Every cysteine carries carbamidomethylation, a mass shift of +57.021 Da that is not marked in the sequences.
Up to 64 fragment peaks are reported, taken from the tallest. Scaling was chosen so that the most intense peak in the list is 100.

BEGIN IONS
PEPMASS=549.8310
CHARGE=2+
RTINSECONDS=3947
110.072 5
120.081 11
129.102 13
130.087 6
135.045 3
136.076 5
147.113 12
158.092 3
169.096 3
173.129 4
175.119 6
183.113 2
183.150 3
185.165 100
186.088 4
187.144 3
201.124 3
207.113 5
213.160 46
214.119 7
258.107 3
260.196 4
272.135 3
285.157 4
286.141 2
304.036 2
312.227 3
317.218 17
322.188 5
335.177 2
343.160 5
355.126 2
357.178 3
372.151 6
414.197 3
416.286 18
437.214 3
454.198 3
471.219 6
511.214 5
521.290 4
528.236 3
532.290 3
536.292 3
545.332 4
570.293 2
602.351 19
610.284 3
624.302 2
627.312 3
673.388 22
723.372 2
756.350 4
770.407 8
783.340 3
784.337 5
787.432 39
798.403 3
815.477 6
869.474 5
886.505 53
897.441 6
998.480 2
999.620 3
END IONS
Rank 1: VIVNAGEVGIK
Assignment confidence: secure, 99%
Not ruled out: none in contention
Modifications: none
Theoretical neutral mass: 1097.6445 Da
Error: +2.7 ppm
Bond coverage: 9 of 10
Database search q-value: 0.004
From protein: SPFH/Band 7/PHB domain protein (HCBAA847_1354, A0AAI8MNK7)
Residues: 97-107
Measured neutral mass: 1097.647 Da
Specificity: one end was not made by the enzyme
Residues whose order the peaks leave open: V1-I2
Marked peaks: a2+ 185.165 | y9+ 886.505 | b2+ 213.160 | y8+ 787.432 | y7+ 673.388 | y6+ 602.351 | y4+ 416.286 | y3+ 317.218 | y1-H2O+ 129.102 | y1+ 147.113 | y8-NH3+ 770.407 | int VN 214.119 | int NAGE 372.151 | y1-NH3+ 130.087 | y9-NH3+ 869.474 | int GEVG 343.160 | int VNA 285.157 | y5+ 545.332 | int NA 186.088 | y2+ 260.196 | int NA-CO 158.092 | int AGE 258.107 | b3+ 312.227 | int AGEV 357.178 | int GEV 286.141

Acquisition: The biological material was derived from Helicobacter cinaedi CCUG 18818 = ATCC BAA-847. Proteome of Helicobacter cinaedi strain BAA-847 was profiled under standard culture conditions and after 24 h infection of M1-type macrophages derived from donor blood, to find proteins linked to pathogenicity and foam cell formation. Conditions of this sample: strain: ATCC BAA-847. Digest: trypsin. Measurements were performed with Q Exactive HF as the instrument.